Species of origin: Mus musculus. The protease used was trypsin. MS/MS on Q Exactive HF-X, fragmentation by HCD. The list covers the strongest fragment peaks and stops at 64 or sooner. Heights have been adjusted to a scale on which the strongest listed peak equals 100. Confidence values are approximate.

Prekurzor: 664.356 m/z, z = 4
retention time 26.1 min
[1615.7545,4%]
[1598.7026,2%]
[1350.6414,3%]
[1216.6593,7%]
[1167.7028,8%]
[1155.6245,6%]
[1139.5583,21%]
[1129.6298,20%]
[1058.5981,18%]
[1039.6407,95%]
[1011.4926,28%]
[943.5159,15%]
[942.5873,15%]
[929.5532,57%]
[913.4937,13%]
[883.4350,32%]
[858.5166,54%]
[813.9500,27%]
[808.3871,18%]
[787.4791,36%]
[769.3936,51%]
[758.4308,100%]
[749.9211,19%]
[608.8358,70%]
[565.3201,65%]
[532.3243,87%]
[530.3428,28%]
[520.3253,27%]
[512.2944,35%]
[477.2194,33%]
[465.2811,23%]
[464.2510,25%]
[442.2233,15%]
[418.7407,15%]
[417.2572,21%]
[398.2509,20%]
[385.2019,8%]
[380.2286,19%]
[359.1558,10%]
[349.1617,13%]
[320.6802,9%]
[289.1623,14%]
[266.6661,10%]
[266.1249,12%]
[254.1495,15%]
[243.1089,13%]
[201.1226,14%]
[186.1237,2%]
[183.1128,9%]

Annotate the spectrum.
186.12 internal GK, 243.11 internal NQ, 266.12 internal HQ, 266.67 y4^2, 320.68 b6^2, 349.16 internal PNH, 380.23 internal PPGK, 385.20 b7^2, 398.25 b4, 442.22 b8^2, 477.22 internal QPNH, 512.29 b5, 520.33 y9^2, 532.32 y4, 749.92 y13-17^2, 758.43 y13^2, 769.39 b7, 808.39 b14^2, 813.95 y14-17^2, 883.44 b8, 942.59 y8, 943.52 y16^2, 1011.49 b9, 1039.64 y9, 1139.56 b10, 1167.70 y10, 1350.64 b12, 1615.75 b14

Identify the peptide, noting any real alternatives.
RLGANQENQQPNHQPPGKKPFLR, 0.99

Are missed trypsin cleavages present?
n = 2; after R1 and K18.

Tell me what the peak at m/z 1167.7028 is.
m/z 1167.7028, ion y10, the last 10 residues (QPPGKKPFLR), charge 1+.

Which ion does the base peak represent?
Ion: y13^2. m/z: 758.4308. Corresponds to the last 13 residues (PNHQPPGKKPFLR), charge 2+.